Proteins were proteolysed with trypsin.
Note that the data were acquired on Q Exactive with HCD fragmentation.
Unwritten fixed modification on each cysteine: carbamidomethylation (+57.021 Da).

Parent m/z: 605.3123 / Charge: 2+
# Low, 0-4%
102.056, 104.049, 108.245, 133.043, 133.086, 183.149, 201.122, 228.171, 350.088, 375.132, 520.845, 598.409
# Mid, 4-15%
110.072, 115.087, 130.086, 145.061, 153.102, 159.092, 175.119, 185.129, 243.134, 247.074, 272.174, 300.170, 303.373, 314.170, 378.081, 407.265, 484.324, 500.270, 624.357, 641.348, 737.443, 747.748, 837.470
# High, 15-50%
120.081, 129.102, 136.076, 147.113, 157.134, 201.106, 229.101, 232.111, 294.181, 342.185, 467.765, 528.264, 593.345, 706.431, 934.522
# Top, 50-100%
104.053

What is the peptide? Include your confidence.
SGMPMIWIFK
P(correct): 99%

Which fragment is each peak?
147.113 -> y1 +K | 294.181 -> y2 +F | 407.265 -> y3 +I | 593.345 -> y4 +W | 706.431 -> y5 +I | 837.470 -> y6 +M | 934.522 -> y7 +P | 467.765 -> y7^2 | 145.061 -> b2 +SG | 129.102 -> y1-18 | 130.086 -> y1-17 | 201.106 -> int. MP-28 | 229.101 -> int. MP | 272.174 -> int. IW-28 | 300.170 -> int. IW | 342.185 -> int. PMI | 528.264 -> int. PMIW | 641.348 -> int. PMIWI | 104.053 -> immonium M | 120.081 -> immonium F | 159.092 -> immonium W

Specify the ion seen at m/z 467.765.
m/z 467.765 is due to y7^2, that is, the last 7 residues (PMIWIFK), charge 2+.

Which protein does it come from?
RanBP2-type domain-containing protein (BOX15_Mlig007405g1, A0A267GPQ3), residues 444 to 453 (other genes whose proteins hold it: 4).